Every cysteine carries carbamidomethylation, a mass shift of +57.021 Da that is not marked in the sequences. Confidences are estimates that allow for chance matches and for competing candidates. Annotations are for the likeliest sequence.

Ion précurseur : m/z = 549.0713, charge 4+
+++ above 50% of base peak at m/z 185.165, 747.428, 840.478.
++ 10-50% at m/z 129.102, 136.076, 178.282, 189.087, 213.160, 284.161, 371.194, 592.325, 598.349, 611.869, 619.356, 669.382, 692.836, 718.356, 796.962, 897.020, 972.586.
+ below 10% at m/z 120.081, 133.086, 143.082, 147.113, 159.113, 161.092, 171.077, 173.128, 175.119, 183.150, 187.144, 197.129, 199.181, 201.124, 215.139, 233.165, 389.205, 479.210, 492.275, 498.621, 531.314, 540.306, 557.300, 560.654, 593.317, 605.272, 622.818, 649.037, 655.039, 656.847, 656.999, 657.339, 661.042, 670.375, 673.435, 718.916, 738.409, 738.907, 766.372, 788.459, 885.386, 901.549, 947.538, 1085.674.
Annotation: {"y1 +R": 175.119, "y5": 673.435, "y6 +D": 788.459, "y7 +L": 901.549, "y8 +A": 972.586, "y9 +L": 1085.674, "y10^2+ +H": 611.869, "y11^2+ +D": 669.382, "y12^2+ +V": 718.916, "y13^2+ +G": 747.428, "y13^3+": 498.621, "y14^2+ +V": 796.962, "y15^2+ +S": 840.478, "y15^3+": 560.654, "y16^2+ +L": 897.020, "y16^3+": 598.349, "y17^2+ +T": 947.538, "y18^3+ +S": 661.042, "b2 +VI": 213.160, "y13-NH3^2+": 738.907, "a2": 185.165, "ST-CO internal": 161.092, "ST-H2O internal": 171.077, "IS-CO internal": 173.128, "TL-CO internal": 187.144, "ST internal": 189.087, "TL-H2O internal": 197.129, "IS internal": 201.124, "TL internal": 215.139, "VGVD internal": 371.194, "STLS internal": 389.205}
Ranking:
- VISTLSVGVDHLALDEIKKR | very strong, 99%
PTMs: none; Monoisotopic mass: 2192.2529 Da; Precursor error: +1.5 ppm; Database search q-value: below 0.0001; Neutral mass: 2192.256 Da; Residues whose order the peaks leave open: V1-I2, E16-K19

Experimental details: Sample origin: Mus musculus. The sample: material: chromatoid body from testis; genotype: Smg6 germ-cell conditional knockout (Ngn3-Cre); extract: DDX4 immunoprecipitation (chromatoid body isolation). Proteolytic enzyme: trypsin. MS instrument: LTQ Orbitrap Elite | fragmentation: HCD.